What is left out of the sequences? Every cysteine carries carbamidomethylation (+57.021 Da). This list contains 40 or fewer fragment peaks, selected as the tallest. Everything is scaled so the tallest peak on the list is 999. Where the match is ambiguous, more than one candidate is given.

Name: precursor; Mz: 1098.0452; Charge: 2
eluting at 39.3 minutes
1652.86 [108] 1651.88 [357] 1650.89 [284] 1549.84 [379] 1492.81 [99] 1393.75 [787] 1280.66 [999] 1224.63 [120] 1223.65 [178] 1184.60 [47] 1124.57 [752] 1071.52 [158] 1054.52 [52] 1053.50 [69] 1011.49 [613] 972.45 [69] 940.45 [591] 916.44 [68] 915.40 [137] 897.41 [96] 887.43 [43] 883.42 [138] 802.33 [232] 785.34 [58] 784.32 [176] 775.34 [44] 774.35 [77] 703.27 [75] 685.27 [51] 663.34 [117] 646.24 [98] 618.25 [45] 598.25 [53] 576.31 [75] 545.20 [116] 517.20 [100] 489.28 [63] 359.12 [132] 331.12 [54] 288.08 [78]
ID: GDDAWTGVLGVIAGGYSSGGSIR (prob. 0.99)
Modified residues: none; Error: +4.7 ppm; Backbone bonds with an ion: 15 of 22; Source protein: Polyketide synthase type I (MXAN_4300, Q1D4E8); Residues: 765-787; Species: Myxococcus xanthus; Order taken from the database: G1-D3, G15-Y16, G19-R23
Explained peaks: 288.08 [b3], 331.12 [a4], 359.12 [b4], 489.28 [y5], 517.20 [a5], 545.20 [b5], 576.31 [y6], 618.25 [a6], 646.24 [b6], 663.34 [y7], 685.27 [b7-H2O], 703.27 [b7], 774.35 [a8], 784.32 [b8-H2O], 802.33 [b8], 883.42 [y9], 897.41 [b9-H2O], 940.45 [y10], 972.45 [b10], 1011.49 [y11], 1053.50 [b11-H2O], 1071.52 [b11], 1124.57 [y12], 1184.60 [b12], 1223.65 [y13], 1280.66 [y14], 1393.75 [y15], 1492.81 [y16], 1549.84 [y17], 1650.89 [y18], 1651.88 [y18 isotope]

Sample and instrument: Species sampled: Myxococcus xanthus DK 1622. Recorded for this sample: strain: DK1622 background; material: cells. Protease: trypsin. The measurements used Orbitrap Exploris 480 as the mass spectrometer and HCD for fragmentation.